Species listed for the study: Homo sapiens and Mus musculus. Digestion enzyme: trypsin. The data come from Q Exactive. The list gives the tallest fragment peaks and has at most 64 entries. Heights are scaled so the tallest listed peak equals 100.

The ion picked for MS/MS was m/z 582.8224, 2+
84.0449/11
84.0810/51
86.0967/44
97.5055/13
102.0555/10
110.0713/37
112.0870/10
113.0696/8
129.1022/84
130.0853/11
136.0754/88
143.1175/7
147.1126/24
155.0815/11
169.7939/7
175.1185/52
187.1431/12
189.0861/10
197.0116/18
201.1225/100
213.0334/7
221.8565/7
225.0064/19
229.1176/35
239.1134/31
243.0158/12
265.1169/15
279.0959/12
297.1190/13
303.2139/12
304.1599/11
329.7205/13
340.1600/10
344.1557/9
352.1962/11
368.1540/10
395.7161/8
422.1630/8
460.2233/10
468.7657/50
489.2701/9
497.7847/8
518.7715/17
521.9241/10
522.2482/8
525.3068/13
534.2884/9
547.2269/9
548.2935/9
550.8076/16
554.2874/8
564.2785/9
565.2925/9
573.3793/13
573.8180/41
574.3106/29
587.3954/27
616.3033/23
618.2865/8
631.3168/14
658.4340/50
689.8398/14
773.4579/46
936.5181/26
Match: DLYDAGVKRK
Est. probability: 99%
Other contenders: n/a
Formula: C51H85N15O16; Matched intensity: 57%; Cleavages seen: 7 of 9; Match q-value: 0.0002; Observed mass: 1163.630 Da; Residues the ladder does not order: G6-K8
Peak annotations: 147.11 y_1, 303.21 y_2, 587.40 y_5, 658.43 y_6, 329.72 y_6^2+, 773.46 y_7, 936.52 y_8, 468.77 y_8^2+, 525.31 y_9^2+, 229.12 b_2, 129.10 y_1-H2O, 130.09 y_1-NH3, 201.12 a_2, 573.82 parent-H2O^2+, 574.31 parent-NH3^2+, 279.10 YD internal, 84.08 imm K-NH3, 86.10 imm L/I, 112.09 imm R-NH3, 136.08 imm Y